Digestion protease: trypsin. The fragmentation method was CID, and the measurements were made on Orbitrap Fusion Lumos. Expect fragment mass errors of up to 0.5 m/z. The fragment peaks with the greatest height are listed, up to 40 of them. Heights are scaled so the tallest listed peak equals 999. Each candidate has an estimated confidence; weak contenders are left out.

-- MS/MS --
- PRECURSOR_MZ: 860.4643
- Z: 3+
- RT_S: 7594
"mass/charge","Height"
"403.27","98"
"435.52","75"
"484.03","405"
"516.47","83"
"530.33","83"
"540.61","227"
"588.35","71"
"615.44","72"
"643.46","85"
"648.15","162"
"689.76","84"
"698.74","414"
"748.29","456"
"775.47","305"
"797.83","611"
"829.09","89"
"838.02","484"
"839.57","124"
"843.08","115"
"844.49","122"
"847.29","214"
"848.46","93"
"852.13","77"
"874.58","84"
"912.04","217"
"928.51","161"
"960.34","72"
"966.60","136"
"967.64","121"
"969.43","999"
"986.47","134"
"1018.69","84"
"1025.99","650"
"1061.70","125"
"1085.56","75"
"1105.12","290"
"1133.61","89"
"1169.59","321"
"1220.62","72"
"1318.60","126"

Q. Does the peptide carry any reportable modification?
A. Yes. To be listed: a TMT 6/10/11-plex tag on K21.

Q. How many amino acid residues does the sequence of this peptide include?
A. Residue count: 21.

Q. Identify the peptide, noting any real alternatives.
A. IEESAIDEVVVTNTIPHEVQK[TMT6plex], near certain, 99%

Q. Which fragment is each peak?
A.
y5^2	435.52
y6	966.60
y6^2	484.03
y7^2	540.61
y9^2	648.15
y10^2	698.74
y11^2	748.29
y12^2	797.83
y13^2	847.29
y15^2	969.43
y16^2	1025.99
y19^2	1169.59
b5	530.33
b9	986.47
b10	1085.56
y13-H2O^2	838.02
a6	615.44
b12^2 or b6	643.46

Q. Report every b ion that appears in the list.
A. b5, b9 and b10.

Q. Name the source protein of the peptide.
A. Phosphoribosyl pyrophosphate synthase-associated protein 2 (PRPSAP2, O60256), residues 310 to 330.

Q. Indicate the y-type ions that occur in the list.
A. y5, y6, y7, y9, y10, y11, y12, y13, y15, y16 and y19.

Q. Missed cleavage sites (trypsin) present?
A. The peptide contains none.